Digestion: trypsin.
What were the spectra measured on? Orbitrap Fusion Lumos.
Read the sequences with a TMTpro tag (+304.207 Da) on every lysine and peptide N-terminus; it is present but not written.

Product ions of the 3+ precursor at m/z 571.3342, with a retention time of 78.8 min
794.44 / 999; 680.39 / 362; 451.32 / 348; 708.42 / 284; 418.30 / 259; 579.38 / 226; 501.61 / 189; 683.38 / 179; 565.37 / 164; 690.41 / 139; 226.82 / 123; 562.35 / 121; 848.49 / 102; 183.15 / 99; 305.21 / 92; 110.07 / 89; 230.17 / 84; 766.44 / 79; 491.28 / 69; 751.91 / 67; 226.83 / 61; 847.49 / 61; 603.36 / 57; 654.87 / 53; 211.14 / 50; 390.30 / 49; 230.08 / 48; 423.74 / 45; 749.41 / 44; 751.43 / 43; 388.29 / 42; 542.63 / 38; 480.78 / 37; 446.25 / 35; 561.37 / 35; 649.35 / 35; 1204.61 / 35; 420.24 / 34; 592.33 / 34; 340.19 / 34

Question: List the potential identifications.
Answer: LFDNPLEQK 0.99

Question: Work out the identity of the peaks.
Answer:
  183.15 int PL-28
  211.14 int PL
  230.08 int DN
  305.21 intact tag
  340.19 int PLE
  390.30 a1
  418.30 b1
  451.32 y1
  561.37 y2-18
  562.35 y2-17
  565.37 b2
  579.38 y2
  680.39 b3
  690.41 y3-18
  708.42 y3
  766.44 a4
  794.44 b4
Another precursor seems to contribute: DATGNTPFMLIAR, charge 3, m/z 570.98; its peaks: b2 491.28, b3 592.33, y5 603.36, b4 649.35, y7 847.49